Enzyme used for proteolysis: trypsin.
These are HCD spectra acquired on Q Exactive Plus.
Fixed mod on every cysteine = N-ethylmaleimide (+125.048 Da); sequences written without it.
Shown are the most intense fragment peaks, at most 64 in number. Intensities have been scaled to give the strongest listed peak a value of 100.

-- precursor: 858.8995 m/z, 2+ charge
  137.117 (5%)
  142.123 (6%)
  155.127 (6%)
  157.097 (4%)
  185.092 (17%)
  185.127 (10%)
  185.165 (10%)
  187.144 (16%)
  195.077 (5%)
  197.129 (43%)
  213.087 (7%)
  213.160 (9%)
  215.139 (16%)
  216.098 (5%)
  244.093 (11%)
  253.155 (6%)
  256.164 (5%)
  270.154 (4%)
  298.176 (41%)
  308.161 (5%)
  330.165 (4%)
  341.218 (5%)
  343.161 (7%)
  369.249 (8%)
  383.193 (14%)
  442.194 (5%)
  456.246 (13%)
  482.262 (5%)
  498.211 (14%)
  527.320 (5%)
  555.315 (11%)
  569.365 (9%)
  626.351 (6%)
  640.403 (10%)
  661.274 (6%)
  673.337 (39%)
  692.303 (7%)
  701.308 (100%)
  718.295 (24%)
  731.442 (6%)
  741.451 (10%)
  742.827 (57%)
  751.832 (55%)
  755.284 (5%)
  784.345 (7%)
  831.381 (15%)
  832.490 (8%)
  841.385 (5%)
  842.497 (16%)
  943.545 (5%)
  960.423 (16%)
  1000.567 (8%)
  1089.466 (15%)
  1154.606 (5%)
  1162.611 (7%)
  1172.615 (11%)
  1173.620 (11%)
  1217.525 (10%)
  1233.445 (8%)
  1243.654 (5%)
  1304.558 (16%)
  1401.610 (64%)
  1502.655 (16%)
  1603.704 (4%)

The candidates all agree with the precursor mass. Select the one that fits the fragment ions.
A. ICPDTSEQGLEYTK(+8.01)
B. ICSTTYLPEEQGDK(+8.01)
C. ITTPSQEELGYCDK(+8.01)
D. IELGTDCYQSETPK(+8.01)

Choice C, ITTPSQEELGYCDK(+8.01). Count of matched b and y ions: 2 for A, 3 for B, 16 for C and 4 for D.

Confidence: 99%
Fragment matches: 137.117 = y_1-H2O, 155.127 = y_1, 157.097 = internal PS-CO, 185.092 = internal PS, 187.144 = a_2, 197.129 = b_2-H2O, 215.139 = b_2, 216.098 = internal SQ, 270.154 = y_2, 298.176 = b_3-H2O, 442.194 = internal PSQE, 482.262 = b_5-H2O, 498.211 = y_3, 661.274 = y_4, 692.303 = y_11-H2O²⁺, 701.308 = y_11²⁺, 718.295 = y_5, 742.827 = y_12-H2O²⁺, 751.832 = y_12²⁺, 831.381 = y_6, 960.423 = y_7, 1089.466 = y_8, 1217.525 = y_9, 1304.558 = y_10, 1401.610 = y_11, 1502.655 = y_12, 1603.704 = y_13